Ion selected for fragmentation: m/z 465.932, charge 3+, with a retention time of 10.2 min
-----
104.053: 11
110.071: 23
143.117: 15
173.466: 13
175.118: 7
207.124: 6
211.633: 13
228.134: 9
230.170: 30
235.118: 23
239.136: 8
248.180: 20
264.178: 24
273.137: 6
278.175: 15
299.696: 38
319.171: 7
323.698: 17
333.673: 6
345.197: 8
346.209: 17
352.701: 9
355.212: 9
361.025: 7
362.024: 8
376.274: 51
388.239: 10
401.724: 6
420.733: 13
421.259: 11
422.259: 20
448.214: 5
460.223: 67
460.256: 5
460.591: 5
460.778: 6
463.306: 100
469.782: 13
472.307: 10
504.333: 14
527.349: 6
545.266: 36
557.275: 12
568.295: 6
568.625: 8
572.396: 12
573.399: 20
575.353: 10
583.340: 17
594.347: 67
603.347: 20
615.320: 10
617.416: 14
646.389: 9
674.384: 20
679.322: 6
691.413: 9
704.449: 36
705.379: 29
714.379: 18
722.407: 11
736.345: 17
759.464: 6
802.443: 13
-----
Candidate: K(+229.16)GGMAQMSK(+229.16), possible, 60%; alternatively (+229.16)-KGGMAQMSK(+229.16), unlikely, 30%
Protein match: Glucanase (CTHT_0031000, G0S477)
Protein's organism: Chaetomium thermophilum
Marked peaks under the best match: 104.053 immonium M, 230.170 tag ion, 352.701 y4-H2O++, 376.274 y1, 401.724 b6++, 460.256 parent-NH3+++, 460.591 parent-NH3+++ isotope, 463.306 y2, 472.307 b3, 575.353 a4, 594.347 y3, 603.347 b4, 646.389 a5, 674.384 b5, 705.379 y4-NH3, 722.407 y4, 802.443 b6

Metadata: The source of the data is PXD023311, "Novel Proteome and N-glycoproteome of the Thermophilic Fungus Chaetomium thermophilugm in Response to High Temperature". The material is from Thermochaetoides thermophila. Sample details: strain: CGMCC 3.17990; material: mycelium; medium: CCM medium; time: 3 days growth; temperature: 30, 50 and 55 °C mixed in one TMT set; fraction: 7. The digestion used trypsin. Instrument: Q Exactive Plus (fragmentation by HCD).